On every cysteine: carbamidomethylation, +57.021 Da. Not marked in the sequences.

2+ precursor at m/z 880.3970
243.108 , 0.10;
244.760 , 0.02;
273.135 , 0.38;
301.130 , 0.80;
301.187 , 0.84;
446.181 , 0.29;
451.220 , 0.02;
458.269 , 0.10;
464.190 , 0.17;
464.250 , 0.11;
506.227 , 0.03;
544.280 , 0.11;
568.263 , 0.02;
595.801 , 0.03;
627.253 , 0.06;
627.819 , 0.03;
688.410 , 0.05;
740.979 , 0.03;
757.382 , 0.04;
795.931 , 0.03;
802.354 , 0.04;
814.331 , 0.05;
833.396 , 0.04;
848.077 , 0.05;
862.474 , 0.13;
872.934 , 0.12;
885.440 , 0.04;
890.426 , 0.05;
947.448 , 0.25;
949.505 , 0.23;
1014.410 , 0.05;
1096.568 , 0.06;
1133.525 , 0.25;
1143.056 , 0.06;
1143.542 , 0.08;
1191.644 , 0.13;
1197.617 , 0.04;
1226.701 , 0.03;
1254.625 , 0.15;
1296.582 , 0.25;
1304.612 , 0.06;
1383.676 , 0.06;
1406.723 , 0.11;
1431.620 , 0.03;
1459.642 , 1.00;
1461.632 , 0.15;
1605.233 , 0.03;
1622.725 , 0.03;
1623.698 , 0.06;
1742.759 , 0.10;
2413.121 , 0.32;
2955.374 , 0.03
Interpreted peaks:
301.19: y3
464.25: y4
833.40: y8
890.43: y9
947.45: y10
1133.53: y11
1296.58: y12
1459.64: y13
1622.73: y14
301.13: b2
464.19: b3
627.25: b4
1014.41: b8
446.18: b3-H2O
273.14: a2
Putative peptide: HYYYWGGSGPQYPGK [firm]
Modifications: none | Molecular formula: C85H106N20O22 | Matched intensity: 62% | Bond coverage: 10 of 14 | Protein: Neurexin-4 (NEMVEDRAFT_v1g240263, A7RRW5) | Protein positions: 581-595 | Protein's organism: Nematostella vectensis | Observed mass: 1758.779 Da | Residues the ladder does not order: G9-Q11, P13-K15

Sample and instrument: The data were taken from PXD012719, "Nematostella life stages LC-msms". Sample species: Nematostella vectensis. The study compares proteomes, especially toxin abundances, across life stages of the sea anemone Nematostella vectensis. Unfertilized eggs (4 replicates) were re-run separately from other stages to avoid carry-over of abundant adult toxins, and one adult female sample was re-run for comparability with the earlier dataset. Proteins were digested with trypsin. Measured on Q Exactive. Processing: isotope clusters collapsed and converted to charge 1; other peaks left as measured.